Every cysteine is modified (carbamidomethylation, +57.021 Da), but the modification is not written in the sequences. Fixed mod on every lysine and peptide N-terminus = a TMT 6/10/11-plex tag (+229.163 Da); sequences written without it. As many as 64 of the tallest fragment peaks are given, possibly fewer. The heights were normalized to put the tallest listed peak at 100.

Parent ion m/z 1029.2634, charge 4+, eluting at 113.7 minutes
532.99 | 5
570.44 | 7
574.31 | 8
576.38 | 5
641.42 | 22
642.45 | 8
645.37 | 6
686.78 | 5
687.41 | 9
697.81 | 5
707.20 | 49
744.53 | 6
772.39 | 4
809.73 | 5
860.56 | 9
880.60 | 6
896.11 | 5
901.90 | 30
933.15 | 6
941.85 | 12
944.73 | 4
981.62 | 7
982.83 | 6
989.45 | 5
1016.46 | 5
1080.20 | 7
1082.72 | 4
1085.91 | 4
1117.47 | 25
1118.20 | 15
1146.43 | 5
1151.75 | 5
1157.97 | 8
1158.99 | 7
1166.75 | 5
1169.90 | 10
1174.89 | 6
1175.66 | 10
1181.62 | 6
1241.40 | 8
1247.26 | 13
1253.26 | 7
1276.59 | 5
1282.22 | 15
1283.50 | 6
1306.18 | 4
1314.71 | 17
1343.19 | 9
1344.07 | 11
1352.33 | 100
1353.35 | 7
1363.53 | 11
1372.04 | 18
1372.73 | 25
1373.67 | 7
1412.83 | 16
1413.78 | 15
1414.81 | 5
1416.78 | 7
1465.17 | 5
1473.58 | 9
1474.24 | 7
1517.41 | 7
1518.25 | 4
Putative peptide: LNLAPAATTSNEPSGNNPPTHLSLDPTNAENTASQSPR [probable, 90%]
PTMs: only the fixed ones
Calculated mass: 4113.0202 Da
Explained intensity: 36%
Cleavages seen: 15 of 37
Species: Homo sapiens
Measured neutral mass: 4113.024 Da
Residues whose order the peaks leave open: L1-L3, P5-A6, N11-E12, P13-N17, P18-L24, P26-A29, N31-T32, S34-R38
Ions assigned: 574.31: y5; 645.37: y6; 860.56: y8; 989.45: y9; 1372.73: y13; 744.53: y14^2; 1117.47: y21^2; 901.90: y26^3; 1473.58: y28^2; 570.44: b3; 641.42: b4; 809.73: b6; 880.60: b7; 981.62: b8; 1082.72: b9; 1169.90: b10; 1412.83: b12; 1372.04: b25^2; 1151.75: b10-H2O; 642.45: b4 isotope; 1373.67: y13 isotope; 1413.78: b12 isotope

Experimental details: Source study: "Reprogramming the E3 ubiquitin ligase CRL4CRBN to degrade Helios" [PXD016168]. The sample was prepared from Homo sapiens. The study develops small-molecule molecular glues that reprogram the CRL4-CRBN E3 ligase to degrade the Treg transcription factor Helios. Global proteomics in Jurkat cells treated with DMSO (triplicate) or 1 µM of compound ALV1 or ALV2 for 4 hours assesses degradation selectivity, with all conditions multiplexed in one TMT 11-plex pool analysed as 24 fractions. Recorded for this sample: run type: fraction series; strain: Jurkat; material: cells; health: T-cell acute lymphoblastic leukemia cell line; time: 4 hours; tmt channels: vehicle (DMSO) x3, ALV1 1 µM, ALV2 1 µM; fraction: 10. Digest: trypsin. Tandem mass spectra were obtained on Orbitrap Fusion Lumos by means of CID fragmentation. Fragment m/z values are accurate only to about 0.5.